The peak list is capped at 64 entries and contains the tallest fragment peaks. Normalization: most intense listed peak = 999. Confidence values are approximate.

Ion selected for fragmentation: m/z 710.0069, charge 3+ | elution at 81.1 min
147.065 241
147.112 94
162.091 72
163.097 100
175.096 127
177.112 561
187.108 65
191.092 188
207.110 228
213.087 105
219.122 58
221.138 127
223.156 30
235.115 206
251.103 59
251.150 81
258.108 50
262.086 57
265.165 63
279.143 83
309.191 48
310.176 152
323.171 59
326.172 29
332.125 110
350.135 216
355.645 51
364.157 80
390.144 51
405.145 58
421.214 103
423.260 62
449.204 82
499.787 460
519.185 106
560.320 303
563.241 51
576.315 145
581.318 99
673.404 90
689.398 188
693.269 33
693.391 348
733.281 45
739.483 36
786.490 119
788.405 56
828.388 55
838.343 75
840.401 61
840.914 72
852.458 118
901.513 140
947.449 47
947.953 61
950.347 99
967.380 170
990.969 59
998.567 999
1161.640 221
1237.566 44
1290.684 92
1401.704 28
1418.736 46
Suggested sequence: FSDVNM(+15.99)QEYPDLIHIYK (confidence 99%)
Modifications: oxidation on M6
Formula: C97H142N22O30S
Protein match: Nuclear autoantigen Sp-100 (SP100, P23497)
Location: 126-142
Protein's organism: Homo sapiens
Order not shown by the fragments: none
Peak labels:
147.065 241 ?
147.112 94 y1
162.091 72 ?
163.097 100 ?
175.096 127 ?
177.112 561 ?
187.108 65 ?
191.092 188 ?
207.110 228 a2
213.087 105 internal PD
219.122 58 ?
221.138 127 ?
223.156 30 internal IH-CO
235.115 206 ?
251.103 59 ?
251.150 81 internal IH
258.108 50 internal QE
262.086 57 internal NM(+15.99)
265.165 63 ?
279.143 83 ?
309.191 48 ?
310.176 152 y2
323.171 59 ?
326.172 29 internal PDL
332.125 110 b3-H2O
350.135 216 b3
355.645 51 ?
364.157 80 ?
390.144 51 internal NM(+15.99)Q
405.145 58 internal M(+15.99)QE
421.214 103 ?
423.260 62 y3
449.204 82 b4
499.787 460 y8 2+
519.185 106 internal NM(+15.99)QE
560.320 303 y4
563.241 51 b5
576.315 145 internal PDLIH
581.318 99 y9 2+
673.404 90 y5
689.398 188 internal PDLIHI
693.269 33 ?
693.391 348 ?
733.281 45 ?
739.483 36 ?
786.490 119 y6
788.405 56 ?
828.388 55 ?
838.343 75 b7
840.401 61 y13 2+
840.914 72 ?
852.458 118 ?
901.513 140 y7
947.449 47 y15 2+
947.953 61 y15 2+ M+1
950.347 99 b8-NH3
967.380 170 b8
990.969 59 y16 2+
998.567 999 y8
1161.640 221 y9
1237.566 44 ?
1290.684 92 y10
1401.704 28 y11-NH3
1418.736 46 y11

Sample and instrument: Species sampled: Homo sapiens. Sample details: strain: U2OS; treatment: untreated; time: 0 h; extract: His10-SUMO-2 conjugate purification (denaturing). Fragmentation type: HCD.